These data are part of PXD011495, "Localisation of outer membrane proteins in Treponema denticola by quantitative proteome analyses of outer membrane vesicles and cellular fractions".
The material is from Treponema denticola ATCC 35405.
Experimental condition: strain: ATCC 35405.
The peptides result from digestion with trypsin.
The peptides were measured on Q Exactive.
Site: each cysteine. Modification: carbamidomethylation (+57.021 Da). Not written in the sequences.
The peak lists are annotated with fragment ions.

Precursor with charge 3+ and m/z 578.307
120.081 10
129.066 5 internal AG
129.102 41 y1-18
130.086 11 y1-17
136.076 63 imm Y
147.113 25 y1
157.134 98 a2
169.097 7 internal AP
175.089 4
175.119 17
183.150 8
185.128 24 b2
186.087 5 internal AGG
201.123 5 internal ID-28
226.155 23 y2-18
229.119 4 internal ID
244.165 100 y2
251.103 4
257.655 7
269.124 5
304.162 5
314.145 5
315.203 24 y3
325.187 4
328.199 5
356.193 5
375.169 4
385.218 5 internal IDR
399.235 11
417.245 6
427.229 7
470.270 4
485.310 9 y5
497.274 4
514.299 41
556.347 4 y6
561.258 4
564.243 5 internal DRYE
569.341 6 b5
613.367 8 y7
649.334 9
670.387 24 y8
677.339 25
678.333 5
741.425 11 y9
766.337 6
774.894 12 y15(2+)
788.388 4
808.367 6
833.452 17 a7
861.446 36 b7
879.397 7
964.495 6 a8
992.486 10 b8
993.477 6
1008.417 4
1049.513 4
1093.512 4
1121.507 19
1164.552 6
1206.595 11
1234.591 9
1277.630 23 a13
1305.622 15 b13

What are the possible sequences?
AIIDRYEMAGGAGLAPK 0.99

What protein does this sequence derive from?
Lipoprotein, putative (TDE_2147, Q73KS0), residues 105 to 121.

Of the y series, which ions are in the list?
y1, y2, y3, y5, y6, y7, y8, y9 and y15.